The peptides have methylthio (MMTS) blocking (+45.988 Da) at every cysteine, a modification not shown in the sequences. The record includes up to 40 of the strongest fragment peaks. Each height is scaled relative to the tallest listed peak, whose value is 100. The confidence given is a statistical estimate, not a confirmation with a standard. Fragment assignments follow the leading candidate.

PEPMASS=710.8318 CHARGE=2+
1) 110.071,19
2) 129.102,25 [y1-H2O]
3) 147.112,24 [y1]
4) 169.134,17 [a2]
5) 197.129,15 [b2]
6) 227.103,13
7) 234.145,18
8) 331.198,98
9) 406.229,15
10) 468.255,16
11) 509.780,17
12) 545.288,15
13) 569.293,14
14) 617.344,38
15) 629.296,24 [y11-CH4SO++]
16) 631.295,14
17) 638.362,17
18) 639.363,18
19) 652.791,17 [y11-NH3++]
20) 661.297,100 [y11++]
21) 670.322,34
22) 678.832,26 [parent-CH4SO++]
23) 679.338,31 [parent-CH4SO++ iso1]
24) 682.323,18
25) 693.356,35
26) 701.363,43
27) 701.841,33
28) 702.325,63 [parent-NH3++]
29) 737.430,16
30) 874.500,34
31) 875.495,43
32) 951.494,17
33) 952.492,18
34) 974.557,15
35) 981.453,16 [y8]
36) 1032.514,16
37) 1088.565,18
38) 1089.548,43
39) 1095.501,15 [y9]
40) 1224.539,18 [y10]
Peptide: VPENTMQAM[+15.9949]QQK (0.50); alternatively VPENTM[+15.9949]QAMQQK (0.40)
These differ only in where the modification sits.
Measured neutral mass: 1419.649 Da

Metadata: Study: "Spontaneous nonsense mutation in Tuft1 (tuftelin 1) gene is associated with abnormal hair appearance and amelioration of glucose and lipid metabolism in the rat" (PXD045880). organism=Rattus norvegicus. Experimental condition: strain: BXH6 recombinant inbred; material: liver; genotype: Tuft1 nonsense mutant. Peptides were produced with trypsin as the protease. Data were collected with HCD fragmentation on Orbitrap Exploris 480.